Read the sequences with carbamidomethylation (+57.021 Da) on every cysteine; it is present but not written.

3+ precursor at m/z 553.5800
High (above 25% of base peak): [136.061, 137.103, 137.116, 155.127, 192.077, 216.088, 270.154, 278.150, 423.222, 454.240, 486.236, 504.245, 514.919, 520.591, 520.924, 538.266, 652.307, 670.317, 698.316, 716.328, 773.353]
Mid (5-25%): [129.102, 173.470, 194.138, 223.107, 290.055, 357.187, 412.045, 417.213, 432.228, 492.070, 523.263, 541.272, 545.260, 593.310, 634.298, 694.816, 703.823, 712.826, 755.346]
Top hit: R[+10.0083]SYS[+79.9663]PDGK[+8.0142]ESPSDK[+8.0142]
Match confidence: likely
Also possible: R[+10.0083]SYSPDGK[+8.0142]ES[+79.9663]PSDK[+8.0142] [unlikely]
Localization is not certain.
Fragment ions under the best match: 155.13 -> y1, 270.15 -> y2, 357.19 -> y3, 454.24 -> y4, 541.27 -> y5, 670.32 -> y6, 432.23 -> y8(2+), 538.27 -> y10(2+), 417.21 -> b3, 137.12 -> y1-18, 523.26 -> y5-18, 652.31 -> y6-18, 423.22 -> y8-18(2+), 486.24 -> b4-98, 698.32 -> b6-98, 703.82 -> b13-98(2+), 520.92 -> prec-98(3+), 194.14 -> internal-GK[+8.0142]

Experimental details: Species sampled: Homo sapiens. Acquisition instrument: Orbitrap Fusion.